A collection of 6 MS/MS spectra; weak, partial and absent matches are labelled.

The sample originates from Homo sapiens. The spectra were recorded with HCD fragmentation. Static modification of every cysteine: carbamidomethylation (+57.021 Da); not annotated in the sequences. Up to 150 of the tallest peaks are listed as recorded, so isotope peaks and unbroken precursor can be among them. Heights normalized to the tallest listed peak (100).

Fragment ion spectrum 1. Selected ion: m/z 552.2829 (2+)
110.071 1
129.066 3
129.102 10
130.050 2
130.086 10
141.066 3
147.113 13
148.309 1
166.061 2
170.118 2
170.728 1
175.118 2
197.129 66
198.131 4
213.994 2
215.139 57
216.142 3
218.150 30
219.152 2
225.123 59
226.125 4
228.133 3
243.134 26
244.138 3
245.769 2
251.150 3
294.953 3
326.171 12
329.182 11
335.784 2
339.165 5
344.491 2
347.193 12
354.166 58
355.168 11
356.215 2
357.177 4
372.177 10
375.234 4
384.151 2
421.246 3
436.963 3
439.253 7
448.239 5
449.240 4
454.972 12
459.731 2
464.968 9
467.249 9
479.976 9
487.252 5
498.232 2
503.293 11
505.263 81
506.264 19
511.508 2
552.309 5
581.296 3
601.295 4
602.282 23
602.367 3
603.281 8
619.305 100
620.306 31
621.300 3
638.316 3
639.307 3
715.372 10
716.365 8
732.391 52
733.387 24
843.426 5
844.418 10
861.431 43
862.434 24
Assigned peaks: y1 +K (147.113), y2 +A (218.150), y3 +E (347.193), y4 +T (448.239), y5 +G (505.263), y6 +N (619.305), y7 +L (732.391), y8 +E (861.431), b2 +EL (243.134), b3 +E (372.177), y1-H2O (129.102), y1-NH3 (130.086), y3-H2O (329.182), y5-H2O (487.252), y6-H2O (601.295), y6-NH3 (602.282), y8-H2O (843.426), b2-H2O (225.123), b3-H2O (354.166), b4-H2O (467.249), b5-H2O (581.296), b6-H2O (638.316), a2 (215.139), internal LN (228.133), internal ELN-H2O (339.165), internal LEL (356.215), internal ELN (357.177), a2 13C (216.142), y2 13C (219.152), b2-H2O 13C (226.125), b2 13C (244.138), b3-H2O 13C (355.168), y5 13C (506.264), y6-NH3 13C (603.281), y6 13C (620.306), y8 13C (862.434)
Call: ELELNGTEAK
Match probability: 99%
Modifications: none | Chemical formula: C46H78N12O19 | Bonds covered: 8 of 9 | Residues whose order the peaks leave open: E1-L2

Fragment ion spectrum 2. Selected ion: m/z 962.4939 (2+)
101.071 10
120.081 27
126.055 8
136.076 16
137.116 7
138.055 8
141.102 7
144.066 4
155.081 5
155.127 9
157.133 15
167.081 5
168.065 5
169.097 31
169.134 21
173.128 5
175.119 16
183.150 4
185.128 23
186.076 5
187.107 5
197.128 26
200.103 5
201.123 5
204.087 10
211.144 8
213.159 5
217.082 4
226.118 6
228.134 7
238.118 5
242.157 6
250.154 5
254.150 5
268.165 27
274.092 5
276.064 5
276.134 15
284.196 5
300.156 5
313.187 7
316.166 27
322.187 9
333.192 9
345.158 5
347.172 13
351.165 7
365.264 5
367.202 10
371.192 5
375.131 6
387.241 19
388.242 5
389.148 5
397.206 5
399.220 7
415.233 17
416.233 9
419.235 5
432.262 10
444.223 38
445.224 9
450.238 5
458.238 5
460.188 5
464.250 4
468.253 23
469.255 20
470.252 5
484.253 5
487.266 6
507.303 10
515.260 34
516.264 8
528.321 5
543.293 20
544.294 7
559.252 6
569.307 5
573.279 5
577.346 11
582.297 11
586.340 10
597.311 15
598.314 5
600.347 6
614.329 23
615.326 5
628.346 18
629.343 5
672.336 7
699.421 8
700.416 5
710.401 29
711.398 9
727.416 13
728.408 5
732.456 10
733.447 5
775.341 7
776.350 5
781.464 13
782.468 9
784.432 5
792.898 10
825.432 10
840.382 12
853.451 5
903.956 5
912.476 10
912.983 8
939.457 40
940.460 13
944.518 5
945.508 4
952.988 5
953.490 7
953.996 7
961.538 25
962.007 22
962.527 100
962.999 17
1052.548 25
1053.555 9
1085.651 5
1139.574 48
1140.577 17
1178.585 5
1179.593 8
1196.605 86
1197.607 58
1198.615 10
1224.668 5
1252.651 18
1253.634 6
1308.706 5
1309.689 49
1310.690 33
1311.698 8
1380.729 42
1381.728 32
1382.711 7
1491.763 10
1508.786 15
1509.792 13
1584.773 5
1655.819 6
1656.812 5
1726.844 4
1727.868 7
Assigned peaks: y1 +R (175.119), y2 +F (322.187), y4 +QF (597.311), y5 +L (710.401), y6 +D (825.432), y8 +LN (1052.548), y9 +S (1139.574), y10 +G (1196.605), y11 +L (1309.689), y12 +A (1380.729), y13 +Q (1508.786), y16²⁺ +PAF (912.476), b2 +VP (197.128), b3 +A (268.165), b4 +F (415.233), b5 +Q (543.293), b6 +A (614.329), b7 +L (727.416), b8 +G (784.432), y10-H2O (1178.585), y13-NH3 (1491.763), y16-NH3²⁺ (903.956), b3-H2O (250.154), b9-H2O (853.451), a2 (169.134), a4 (387.241), a7 (699.421), precursor-NH3²⁺ (953.490), precursor²⁺ (962.007), internal PA-CO (141.102), internal AL-CO (157.133), internal PA (169.097), internal SL-CO (173.128), internal AL (185.128), internal QA (200.103), internal SL (201.123), internal LN (228.134), internal FQ (276.134), internal QAL (313.187), internal PAF (316.166), internal AFQ (347.172), internal PAFQ (444.223), internal PAFQA (515.260), internal PAFQAL (628.346), imm(Q) (101.071), imm(F) (120.081), a4 13C (388.242), b4 13C (416.233), internal PAFQ 13C (445.224), internal PAFQA 13C (516.264), b5 13C (544.294), y4 13C (598.314), y5 13C (711.398), y16²⁺ 13C (912.983), precursor-NH3²⁺ 13C (953.996), y8 13C (1053.555), y9 13C (1140.577), y10-H2O 13C (1179.593), y10 13C (1197.607), y10 13C2 (1198.615), y11 13C (1310.690), y11 13C2 (1311.698), y12 13C (1381.728), y13 13C (1509.792)
Call: VPAFQALGSLNDLQFFR selected as M+1
Match probability: 90%
Modifications: none | Chemical formula: C90H135N23O24 | Bonds covered: 14 of 16 | Residues whose order the peaks leave open: L10-N11, Q14-F15

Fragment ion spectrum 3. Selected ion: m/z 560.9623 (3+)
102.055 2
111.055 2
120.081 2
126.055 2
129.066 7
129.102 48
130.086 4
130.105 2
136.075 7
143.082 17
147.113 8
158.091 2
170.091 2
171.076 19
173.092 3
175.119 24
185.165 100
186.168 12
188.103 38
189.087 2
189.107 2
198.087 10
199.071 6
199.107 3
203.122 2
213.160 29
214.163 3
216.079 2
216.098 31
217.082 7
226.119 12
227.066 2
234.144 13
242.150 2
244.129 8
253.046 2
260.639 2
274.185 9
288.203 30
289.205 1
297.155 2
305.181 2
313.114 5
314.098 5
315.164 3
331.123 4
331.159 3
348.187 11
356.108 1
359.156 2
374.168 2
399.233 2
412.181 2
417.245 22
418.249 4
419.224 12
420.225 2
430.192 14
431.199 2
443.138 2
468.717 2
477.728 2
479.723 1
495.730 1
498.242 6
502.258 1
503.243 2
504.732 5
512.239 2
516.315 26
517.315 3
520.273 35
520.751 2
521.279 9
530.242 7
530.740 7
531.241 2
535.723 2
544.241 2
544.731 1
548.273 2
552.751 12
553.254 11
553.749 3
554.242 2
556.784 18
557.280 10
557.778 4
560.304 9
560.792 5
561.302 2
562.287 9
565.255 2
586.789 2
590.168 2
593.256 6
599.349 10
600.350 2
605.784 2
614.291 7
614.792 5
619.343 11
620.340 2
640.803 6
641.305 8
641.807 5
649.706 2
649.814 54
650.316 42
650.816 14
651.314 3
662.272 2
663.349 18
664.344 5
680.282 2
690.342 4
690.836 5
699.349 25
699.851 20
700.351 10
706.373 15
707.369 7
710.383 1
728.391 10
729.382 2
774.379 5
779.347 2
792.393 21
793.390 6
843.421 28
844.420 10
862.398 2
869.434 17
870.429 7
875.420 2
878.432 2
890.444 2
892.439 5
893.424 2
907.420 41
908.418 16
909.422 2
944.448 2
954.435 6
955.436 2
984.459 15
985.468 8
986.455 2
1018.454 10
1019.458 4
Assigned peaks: y1 +K (147.113), y2 +S (234.144), y3 +N (348.187), y4 +A (419.224), y5 +T (520.273), y5²⁺ (260.639), y6 +V (619.343), y7 +S (706.373), y8 +Y (869.434), y9 +D (984.459), y10²⁺ +K (556.784), y11²⁺ +D (614.291), y12²⁺ +A (649.814), y13²⁺ +V (699.349), y1-H2O (129.102), y1-NH3 (130.086), y3-NH3 (331.159), y5-H2O (502.258), y5-NH3 (503.243), y10-NH3²⁺ (548.273), y11-NH3²⁺ (605.784), y12-H2O²⁺ (640.803), y12-NH3²⁺ (641.305), y13-H2O²⁺ (690.342), y13-NH3²⁺ (690.836), internal ADK (315.164), internal DKD (359.156), internal TANS (374.168), internal ADKD (430.192), imm(Y) (136.075), y1-H2O 13C (130.105), y4 13C (420.225), internal ADKD 13C (431.199), y5 13C (521.279), y11²⁺ 13C (614.792), y12-NH3²⁺ 13C (641.807), y12²⁺ 13C (650.316), y12²⁺ 13C2 (650.816), y12²⁺ 13C3 (651.314), y13²⁺ 13C (699.851), y13²⁺ 13C2 (700.351), y8 13C (870.429), y9 13C (985.468)
Call: [Acetyl]-KIVADKDYSVTANSK
Match probability: 70%
Next best: K[Acetyl]IVADKDYSVTANSK, 20%
Positional isomers that this scan does not fully resolve.

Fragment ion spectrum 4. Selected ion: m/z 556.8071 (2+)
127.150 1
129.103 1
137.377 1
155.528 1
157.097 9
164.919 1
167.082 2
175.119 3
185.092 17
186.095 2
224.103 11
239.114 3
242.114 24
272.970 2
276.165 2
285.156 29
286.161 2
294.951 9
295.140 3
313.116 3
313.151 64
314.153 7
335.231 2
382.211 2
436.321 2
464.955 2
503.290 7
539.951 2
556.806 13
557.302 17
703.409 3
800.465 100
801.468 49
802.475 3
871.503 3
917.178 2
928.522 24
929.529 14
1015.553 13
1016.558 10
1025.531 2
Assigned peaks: y1 +R (175.119), y2 +T (276.165), y4 +QV (503.290), y6 +TV (703.409), y7 +P (800.465), y8 +A (871.503), y9 +G (928.522), y10 +S (1015.553), b2 +PS (185.092), b3 +G (242.114), b4 +A (313.151), b2-H2O (167.082), b3-H2O (224.103), b4-H2O (295.140), a2 (157.097), a4 (285.156), precursor²⁺ (556.806), b2 13C (186.095), a4 13C (286.161), b4 13C (314.153), y7 13C (801.468), y7 13C2 (802.475), y9 13C (929.529), y10 13C (1016.558)
Call: PSGAPTVQVTR
Match probability: 99%
Modifications: none | Chemical formula: C47H81N15O16 | Bonds covered: 8 of 10 | Residues whose order the peaks leave open: T6-V7, Q8-V9

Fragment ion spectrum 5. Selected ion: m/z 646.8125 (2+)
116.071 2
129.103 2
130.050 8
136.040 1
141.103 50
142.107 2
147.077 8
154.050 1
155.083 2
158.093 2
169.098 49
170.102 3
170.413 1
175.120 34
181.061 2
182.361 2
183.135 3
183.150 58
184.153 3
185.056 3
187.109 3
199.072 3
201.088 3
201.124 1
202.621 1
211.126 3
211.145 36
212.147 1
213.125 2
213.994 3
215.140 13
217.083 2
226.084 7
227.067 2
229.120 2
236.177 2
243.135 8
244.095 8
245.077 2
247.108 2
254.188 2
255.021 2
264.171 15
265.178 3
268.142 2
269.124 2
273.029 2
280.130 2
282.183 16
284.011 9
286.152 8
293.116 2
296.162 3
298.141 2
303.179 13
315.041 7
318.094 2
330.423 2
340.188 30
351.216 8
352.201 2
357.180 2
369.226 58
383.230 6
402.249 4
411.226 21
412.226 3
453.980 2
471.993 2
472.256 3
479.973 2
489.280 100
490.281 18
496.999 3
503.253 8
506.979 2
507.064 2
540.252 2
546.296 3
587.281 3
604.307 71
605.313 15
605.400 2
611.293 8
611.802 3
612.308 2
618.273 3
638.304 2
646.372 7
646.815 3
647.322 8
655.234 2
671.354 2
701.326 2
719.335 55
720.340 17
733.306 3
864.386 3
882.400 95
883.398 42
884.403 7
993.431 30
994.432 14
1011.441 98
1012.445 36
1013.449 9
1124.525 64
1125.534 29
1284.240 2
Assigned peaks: y1 +R (175.120), y2 +Q (303.179), y3 +V (402.249), y4 +S (489.280), y5 +D (604.307), y6 +D (719.335), y7 +Y (882.400), y8 +E (1011.441), y9 +L (1124.525), y10²⁺ +P (611.293), b2 +AP (169.098), b3 +L (282.183), b4 +E (411.226), y1-NH3 (158.093), y2-NH3 (286.152), y4-NH3 (472.256), y5-NH3 (587.281), y6-H2O (701.326), y7-H2O (864.386), y8-H2O (993.431), b3-H2O (264.171), a2 (141.103), a3 (254.188), a4 (383.230), precursor-NH3²⁺ (638.304), precursor²⁺ (646.815), internal PL-CO (183.150), internal SV (187.109), internal PL (211.145), internal LE-CO (215.140), internal LE (243.135), internal EY (293.116), internal DDS (318.094), internal PLE (340.188), internal PLEY (503.253), internal PLEYDD (733.306), a2 13C (142.107), b2 13C (170.102), internal PL-CO 13C (184.153), internal PL 13C (212.147), b3-H2O 13C (265.178), b4 13C (412.226), y4 13C (490.281), y5 13C (605.313), y6 13C (720.340), y7 13C (883.398), y7 13C2 (884.403), y8-H2O 13C (994.432), y8 13C (1012.445), y8 13C2 (1013.449), y9 13C (1125.534)
Call: APLEYDDSVQR
Match probability: 99%
Modifications: none | Chemical formula: C55H85N15O21 | Bonds covered: 10 of 10 | Residues whose order the peaks leave open: none

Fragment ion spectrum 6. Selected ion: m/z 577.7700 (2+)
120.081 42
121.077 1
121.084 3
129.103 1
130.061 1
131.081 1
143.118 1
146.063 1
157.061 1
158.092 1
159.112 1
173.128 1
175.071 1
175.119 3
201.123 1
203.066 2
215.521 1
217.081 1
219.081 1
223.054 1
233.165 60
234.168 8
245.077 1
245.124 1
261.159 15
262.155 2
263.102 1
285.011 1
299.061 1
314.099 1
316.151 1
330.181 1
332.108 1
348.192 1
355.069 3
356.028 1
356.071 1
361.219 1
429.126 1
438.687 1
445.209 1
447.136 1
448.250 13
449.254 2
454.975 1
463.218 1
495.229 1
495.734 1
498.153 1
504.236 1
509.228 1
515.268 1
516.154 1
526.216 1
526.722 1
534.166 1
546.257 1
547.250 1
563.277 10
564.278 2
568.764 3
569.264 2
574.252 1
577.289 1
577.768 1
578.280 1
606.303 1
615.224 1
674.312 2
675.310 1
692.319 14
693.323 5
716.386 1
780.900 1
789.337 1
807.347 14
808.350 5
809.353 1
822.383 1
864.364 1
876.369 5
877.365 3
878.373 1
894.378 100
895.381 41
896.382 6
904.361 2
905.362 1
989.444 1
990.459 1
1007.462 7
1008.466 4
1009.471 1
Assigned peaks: y1 +R (175.119), y3 +VS (361.219), y4 +S (448.250), y5 +D (563.277), y6 +E (692.319), y7 +D (807.347), y8 +S (894.378), y9 +L (1007.462), y9²⁺ (504.236), b2 +FL (261.159), b3 +S (348.192), b4 +D (463.218), y1-NH3 (158.092), y2-NH3 (245.124), y6-H2O (674.312), y7-H2O (789.337), y8-H2O (876.369), y8-H2O²⁺ (438.687), y9-H2O (989.444), y9-H2O²⁺ (495.229), b3-H2O (330.181), b4-H2O (445.209), b5-H2O (574.252), a2 (233.165), precursor-H2O²⁺ (568.764), precursor²⁺ (577.768), internal LS-CO (173.128), internal SD-CO (175.071), internal LS (201.123), internal SD (203.066), internal DE-CO (217.081), internal DE (245.077), internal SDE-H2O (314.099), internal LSD (316.151), internal SDE (332.108), internal SDED (447.136), imm(F) (120.081), imm(F) 13C (121.084), a2 13C (234.168), y4 13C (449.254), y9-H2O²⁺ 13C (495.734), y5 13C (564.278), precursor-H2O²⁺ 13C (569.264), y6-H2O 13C (675.310), y6 13C (693.323), y7 13C (808.350), y7 13C2 (809.353), y8-H2O 13C (877.365), y8-H2O 13C2 (878.373), y8 13C (895.381), y8 13C2 (896.382), y9 13C (1008.466), y9 13C2 (1009.471)
Call: FLSDEDSVSR
Match probability: 99%
Modifications: none | Chemical formula: C48H75N13O20 | Bonds covered: 8 of 9 | Residues whose order the peaks leave open: V8-S9